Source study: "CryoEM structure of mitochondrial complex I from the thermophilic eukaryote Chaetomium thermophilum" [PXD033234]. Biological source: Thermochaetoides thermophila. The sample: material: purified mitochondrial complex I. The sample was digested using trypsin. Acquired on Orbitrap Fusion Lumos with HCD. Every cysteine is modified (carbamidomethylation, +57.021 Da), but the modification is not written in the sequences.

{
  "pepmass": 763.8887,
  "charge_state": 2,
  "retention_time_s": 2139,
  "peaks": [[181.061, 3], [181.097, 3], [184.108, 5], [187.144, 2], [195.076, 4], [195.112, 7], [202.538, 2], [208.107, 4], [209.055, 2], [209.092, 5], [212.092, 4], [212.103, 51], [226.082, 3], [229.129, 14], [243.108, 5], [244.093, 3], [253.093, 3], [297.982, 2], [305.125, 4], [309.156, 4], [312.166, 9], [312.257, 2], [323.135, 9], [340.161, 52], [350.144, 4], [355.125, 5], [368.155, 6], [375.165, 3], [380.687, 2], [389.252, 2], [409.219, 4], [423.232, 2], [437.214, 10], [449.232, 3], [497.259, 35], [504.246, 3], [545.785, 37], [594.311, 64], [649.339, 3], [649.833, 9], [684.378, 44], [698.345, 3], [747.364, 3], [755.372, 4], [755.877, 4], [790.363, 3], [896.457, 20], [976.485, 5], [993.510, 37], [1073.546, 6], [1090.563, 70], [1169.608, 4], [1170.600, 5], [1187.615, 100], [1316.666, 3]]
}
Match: PNQPPPPDGHTTIR [confident, 99%]
Monoisotopic mass: 1525.7637 Da; Precursor error: -0.6 ppm; Share of listed intensity explained: 85%; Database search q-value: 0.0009; Protein: AMP-dependent synthetase/ligase domain-containing protein (CTHT_0030170, G0S3P9); Taxon: Chaetomium thermophilum; Stretches of unproven order: P1-N2, P7-D8, G9-T11, T12-R14
Peak labels: 389.25 is y3, 684.38 is y6, 896.46 is y8, 993.51 is y9, 497.26 is y9²⁺, 1090.56 is y10, 545.79 is y10²⁺, 1187.62 is y11, 594.31 is y11²⁺, 212.10 is b2, 340.16 is b3, 437.21 is b4, 976.49 is y9-NH3, 1073.55 is y10-NH3, 1169.61 is y11-H2O, 649.34 is y12-H2O²⁺, 649.83 is y12-NH3²⁺, 195.08 is b2-NH3, 323.14 is b3-NH3, 184.11 is a2, 312.17 is a3, 409.22 is a4, 755.37 is precursor-NH3²⁺, 195.11 is int PP, 243.11 is int NQ, 504.25 is int PPPPD, 755.88 is precursor-NH3²⁺ iso1